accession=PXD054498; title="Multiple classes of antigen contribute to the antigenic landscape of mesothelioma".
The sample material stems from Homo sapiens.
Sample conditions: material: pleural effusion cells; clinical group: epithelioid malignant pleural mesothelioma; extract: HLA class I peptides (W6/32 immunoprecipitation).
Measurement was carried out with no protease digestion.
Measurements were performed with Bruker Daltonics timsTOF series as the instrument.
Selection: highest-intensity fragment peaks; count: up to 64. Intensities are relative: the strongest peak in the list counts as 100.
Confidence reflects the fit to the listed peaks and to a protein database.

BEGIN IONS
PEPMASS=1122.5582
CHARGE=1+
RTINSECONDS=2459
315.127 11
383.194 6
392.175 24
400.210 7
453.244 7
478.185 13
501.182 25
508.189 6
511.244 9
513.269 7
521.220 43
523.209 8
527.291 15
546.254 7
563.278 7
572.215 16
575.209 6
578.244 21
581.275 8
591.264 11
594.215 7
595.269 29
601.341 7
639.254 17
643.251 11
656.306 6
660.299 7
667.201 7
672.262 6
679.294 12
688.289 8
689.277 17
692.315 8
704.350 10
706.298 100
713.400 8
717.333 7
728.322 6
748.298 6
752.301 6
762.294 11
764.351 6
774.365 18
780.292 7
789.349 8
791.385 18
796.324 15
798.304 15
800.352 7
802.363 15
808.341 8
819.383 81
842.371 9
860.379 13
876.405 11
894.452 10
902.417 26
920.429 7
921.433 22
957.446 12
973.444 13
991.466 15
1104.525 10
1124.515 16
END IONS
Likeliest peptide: DIYEGQITAL
Estimated probability: 0.50
Runners-up: DIYEGQITAI (0.50)
Peak identities for the leading candidate:
mz,ion
894.45,y8
392.18,b3
521.22,b4
578.24,b5
706.30,b6
819.38,b7
920.43,b8
991.47,b9
688.29,b6-H2O
689.28,b6-NH3
802.36,b7-NH3
902.42,b8-H2O
791.39,a7
315.13,int. EGQ
400.21,int. GQIT
478.19,int. YEGQ